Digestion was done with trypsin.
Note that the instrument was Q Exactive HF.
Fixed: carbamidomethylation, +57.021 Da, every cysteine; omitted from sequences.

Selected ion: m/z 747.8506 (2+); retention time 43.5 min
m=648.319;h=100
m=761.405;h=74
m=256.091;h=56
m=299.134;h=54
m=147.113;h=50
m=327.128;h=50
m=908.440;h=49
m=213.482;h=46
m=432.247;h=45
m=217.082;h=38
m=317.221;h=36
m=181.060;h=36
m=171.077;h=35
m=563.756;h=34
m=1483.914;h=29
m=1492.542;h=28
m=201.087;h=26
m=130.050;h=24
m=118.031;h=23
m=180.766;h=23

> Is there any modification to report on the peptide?
Modified: yes (oxidation on M7).

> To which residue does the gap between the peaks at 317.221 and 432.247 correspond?
Subtraction gives 115.026, which matches the residue mass of aspartate (D) (115.027).

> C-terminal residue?
Lysine (K).

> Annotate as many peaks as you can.
147.113 [y1+ +K], 317.221 [y3+ +VA], 432.247 [y4+ +D], 648.319 [y6+ +TD], 761.405 [y7+ +I], 908.440 [y8+ +M[Oxidation]], 217.082 [b2+ +ES], 256.091 [b3-H2O+], 327.128 [b4-H2O+], 201.087 [int AE]

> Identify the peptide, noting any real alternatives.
{"ESGAELM[Oxidation]ITDDVAK": "99%"}

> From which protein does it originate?
Ornithine carbamoyltransferase, catabolic (arcB, Q839Q5, Enterococcus faecalis), residues 207 to 220.